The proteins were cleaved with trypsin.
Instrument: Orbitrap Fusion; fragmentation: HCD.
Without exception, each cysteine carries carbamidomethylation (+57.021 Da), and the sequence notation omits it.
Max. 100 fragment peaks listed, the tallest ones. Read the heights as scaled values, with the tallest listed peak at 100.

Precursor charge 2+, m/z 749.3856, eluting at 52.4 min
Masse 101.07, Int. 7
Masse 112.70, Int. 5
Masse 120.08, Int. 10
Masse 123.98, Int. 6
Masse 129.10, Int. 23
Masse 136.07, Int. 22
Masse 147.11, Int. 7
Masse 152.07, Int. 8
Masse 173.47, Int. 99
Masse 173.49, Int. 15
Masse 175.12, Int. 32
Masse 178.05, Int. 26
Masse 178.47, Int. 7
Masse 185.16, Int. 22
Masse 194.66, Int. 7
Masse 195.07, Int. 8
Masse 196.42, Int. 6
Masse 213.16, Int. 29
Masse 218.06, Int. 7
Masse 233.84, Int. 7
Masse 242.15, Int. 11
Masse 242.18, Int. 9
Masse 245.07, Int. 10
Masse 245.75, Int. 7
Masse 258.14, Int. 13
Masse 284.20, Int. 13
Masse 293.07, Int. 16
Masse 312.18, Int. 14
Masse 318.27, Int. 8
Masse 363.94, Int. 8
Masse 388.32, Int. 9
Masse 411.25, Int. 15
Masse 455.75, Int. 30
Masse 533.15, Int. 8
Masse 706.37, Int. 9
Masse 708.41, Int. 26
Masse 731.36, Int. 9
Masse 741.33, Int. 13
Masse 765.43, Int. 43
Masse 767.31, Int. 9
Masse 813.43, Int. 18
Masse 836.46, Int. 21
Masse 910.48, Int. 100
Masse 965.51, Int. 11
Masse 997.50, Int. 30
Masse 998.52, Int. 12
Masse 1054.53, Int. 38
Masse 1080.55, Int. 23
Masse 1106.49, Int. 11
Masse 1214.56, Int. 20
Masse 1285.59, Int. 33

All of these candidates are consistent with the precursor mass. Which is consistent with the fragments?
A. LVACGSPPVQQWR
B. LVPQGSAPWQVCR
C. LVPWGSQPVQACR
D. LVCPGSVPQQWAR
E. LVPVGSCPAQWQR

Option A: LVACGSPPVQQWR. In terms of matched b and y ions, the counts are 10 for A, 3 for B, 3 for C, 3 for D and 3 for E.

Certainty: firm, 99%
Fragment matches: imm Q = 101.07, y1 = 175.12, a2 = 185.16, b2 = 213.16, b3 = 284.20, y7++ = 455.75, y6 = 813.43, y7 = 910.48, y8 = 997.50, y9 = 1054.53, y10 = 1214.56, y11 = 1285.59